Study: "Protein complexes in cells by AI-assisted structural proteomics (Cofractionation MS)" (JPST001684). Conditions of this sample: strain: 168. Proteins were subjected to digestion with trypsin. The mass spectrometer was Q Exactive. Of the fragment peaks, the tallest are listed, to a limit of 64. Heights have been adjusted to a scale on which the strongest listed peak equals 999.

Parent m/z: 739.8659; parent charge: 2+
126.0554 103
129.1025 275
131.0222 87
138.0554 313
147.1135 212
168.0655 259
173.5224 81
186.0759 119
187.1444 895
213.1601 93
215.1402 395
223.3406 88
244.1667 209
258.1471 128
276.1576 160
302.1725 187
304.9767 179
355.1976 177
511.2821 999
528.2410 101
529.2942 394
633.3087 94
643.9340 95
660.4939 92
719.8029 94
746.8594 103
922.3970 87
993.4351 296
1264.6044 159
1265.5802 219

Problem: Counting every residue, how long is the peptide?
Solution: 13 residues in total.

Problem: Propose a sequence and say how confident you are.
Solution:
1) TLSAIAEQHHDEK, confident

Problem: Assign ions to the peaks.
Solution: 129.1025 is y1-18; 147.1135 is y1; 187.1444 is a2; 215.1402 is b2; 258.1471 is y2-18; 276.1576 is y2; 302.1725 is b3; 355.1976 is b4-18; 528.2410 is y4; 922.3970 is y7; 993.4351 is y8; 1264.6044 is y11

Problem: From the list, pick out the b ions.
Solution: b2 and b3.

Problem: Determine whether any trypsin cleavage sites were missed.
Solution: No missed cleavages.

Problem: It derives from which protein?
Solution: Proline--tRNA ligase (proS, O31755), residues 448 to 460.

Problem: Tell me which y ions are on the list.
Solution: y1, y2, y4, y7, y8 and y11.